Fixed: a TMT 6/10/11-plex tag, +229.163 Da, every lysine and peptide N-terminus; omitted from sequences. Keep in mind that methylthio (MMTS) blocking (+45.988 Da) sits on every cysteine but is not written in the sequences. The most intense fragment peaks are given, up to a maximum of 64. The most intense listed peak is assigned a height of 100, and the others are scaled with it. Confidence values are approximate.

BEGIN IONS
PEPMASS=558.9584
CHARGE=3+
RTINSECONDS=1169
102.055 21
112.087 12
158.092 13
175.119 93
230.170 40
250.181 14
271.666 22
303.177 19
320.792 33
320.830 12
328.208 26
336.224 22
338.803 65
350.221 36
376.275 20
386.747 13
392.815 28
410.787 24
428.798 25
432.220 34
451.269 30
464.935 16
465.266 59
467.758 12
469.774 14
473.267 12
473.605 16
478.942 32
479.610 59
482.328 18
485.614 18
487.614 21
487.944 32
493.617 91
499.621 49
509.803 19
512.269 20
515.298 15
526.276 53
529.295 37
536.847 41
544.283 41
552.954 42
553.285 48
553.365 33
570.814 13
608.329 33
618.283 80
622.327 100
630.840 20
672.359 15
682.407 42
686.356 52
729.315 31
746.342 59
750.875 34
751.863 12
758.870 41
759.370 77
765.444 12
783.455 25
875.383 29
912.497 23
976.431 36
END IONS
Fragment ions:
y1 175.119
y2 303.177
y3 432.220
y5 618.283
y6 746.342
y7 875.383
y8 976.431
b2++ 250.181
b4++ 350.221
b6++ 465.266
b7++ 529.295
b9++ 622.327
b11++ 750.875
y1-NH3 158.092
y6-NH3 729.315
b2-NH3 482.328
b3-NH3 553.365
b4-NH3 682.407
b5-NH3 783.455
b6-NH3 912.497
p-H2O+++ 552.954
p-NH3+++ 553.285
imm(E) 102.055
imm(R-NH3) 112.087
tag ion 230.170
Ranked matches:
1. LRAETEQGEQ[+0.9840]QR - low, 60%
2. LRAETEQGEQQ[+0.9840]R - low, 40%
Protein: Plectin (Plec, Q9QXS1) | Protein positions: 1863-1874

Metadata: organism=Mus musculus. Experimental condition: strain: C57BL/6J; material: quadriceps muscle; extract: TiO2 phosphopeptide enrichment (acetyl-lysine flow-through); sex: male; mixed groups: young, aged, aged + Corylin, pooled reference. Peptides were produced with trypsin as the protease. Note that the instrument was Orbitrap Fusion Lumos.